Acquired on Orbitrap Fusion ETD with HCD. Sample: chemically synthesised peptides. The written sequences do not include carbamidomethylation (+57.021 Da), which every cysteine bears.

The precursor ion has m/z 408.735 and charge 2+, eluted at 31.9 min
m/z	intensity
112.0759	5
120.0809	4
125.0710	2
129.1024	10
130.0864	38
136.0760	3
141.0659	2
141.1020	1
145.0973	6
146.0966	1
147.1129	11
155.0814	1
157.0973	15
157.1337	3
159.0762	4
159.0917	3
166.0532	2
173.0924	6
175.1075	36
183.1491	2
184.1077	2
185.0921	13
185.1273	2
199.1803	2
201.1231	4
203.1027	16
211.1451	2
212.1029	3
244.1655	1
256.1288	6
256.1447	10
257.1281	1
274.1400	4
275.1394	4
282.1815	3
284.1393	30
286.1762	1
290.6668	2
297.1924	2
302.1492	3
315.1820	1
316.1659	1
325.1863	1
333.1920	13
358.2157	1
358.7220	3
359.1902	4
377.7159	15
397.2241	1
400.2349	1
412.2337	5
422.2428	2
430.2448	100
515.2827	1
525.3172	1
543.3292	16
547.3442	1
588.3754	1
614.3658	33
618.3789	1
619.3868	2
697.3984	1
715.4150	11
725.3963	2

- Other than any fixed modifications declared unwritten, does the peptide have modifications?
  None to report.

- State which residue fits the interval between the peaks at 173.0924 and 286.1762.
  Measured gap 113.0838 versus residue mass 113.0841: a match to leucine or isoleucine (L/I).

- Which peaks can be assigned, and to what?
  y3	430.2448
y1-NH3	130.0864
y2	333.1920
y1	147.1129
y6	715.4150
y1-H2O	129.1024
b2	173.0924
a2	145.0973
y3-H2O	412.2337
imm(W)	159.0917
y2-NH3	316.1659
y2-H2O	315.1820
y6-H2O	697.3984
b3	286.1762
b2-H2O	155.0814

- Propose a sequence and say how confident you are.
  TALTPWK
Chance of being right: 99%